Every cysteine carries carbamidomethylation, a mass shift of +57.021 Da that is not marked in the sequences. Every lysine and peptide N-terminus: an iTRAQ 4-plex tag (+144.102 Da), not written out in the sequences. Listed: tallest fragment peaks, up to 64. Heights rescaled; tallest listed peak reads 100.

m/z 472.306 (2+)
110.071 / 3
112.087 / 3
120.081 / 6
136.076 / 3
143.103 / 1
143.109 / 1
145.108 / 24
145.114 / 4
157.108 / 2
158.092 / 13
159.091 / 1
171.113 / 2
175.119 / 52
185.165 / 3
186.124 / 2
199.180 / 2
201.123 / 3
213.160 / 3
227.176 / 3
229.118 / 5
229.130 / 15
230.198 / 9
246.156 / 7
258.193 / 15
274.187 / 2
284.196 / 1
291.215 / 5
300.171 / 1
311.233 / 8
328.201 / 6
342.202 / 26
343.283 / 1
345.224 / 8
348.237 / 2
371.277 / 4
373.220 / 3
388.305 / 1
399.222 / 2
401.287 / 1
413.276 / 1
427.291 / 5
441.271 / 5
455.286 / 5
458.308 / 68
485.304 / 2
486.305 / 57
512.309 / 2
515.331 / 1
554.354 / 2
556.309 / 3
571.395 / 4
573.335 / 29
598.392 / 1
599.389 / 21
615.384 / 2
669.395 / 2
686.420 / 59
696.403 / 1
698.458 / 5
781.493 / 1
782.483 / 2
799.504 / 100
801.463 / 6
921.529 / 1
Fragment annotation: y1 +R (175.12); y2 +A (246.16); y3 +V (345.22); y4 +I (458.31); y5 +D (573.34); y6 +L (686.42); b1 +L (258.19); b2 +L (371.28); b3 +D (486.31); b4 +I (599.39); b5 +V (698.46); y1-H2O (157.11); y1-NH3 (158.09); y2-NH3 (229.13); y3-NH3 (328.20); y5-NH3 (556.31); y6-NH3 (669.40); a1 (230.20); a2 (343.28); a4 (571.40); int. VA (171.11); int. IV-CO (185.17); int. LD-CO (201.12); int. IV (213.16); int. LD (229.12); int. IVA (284.20); int. LDI (342.20); int. DIVA (399.22); int. LDIV (441.27); imm. R-NH3 (112.09); intact tag (145.11)
Sequence: LLDIVAR
How sure: secure
Monoisotopic mass: 942.5984 Da
Share of listed intensity explained: 72%
Observed mass: 942.597 Da

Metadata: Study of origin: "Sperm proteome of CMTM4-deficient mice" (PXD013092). Source organism: Mus musculus. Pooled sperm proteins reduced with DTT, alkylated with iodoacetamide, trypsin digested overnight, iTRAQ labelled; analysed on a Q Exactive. Sample details: material: sperm; itraq mix: Cmtm4 knockout and wild type. Peptides were generated by digestion with trypsin. MS instrument: Q Exactive.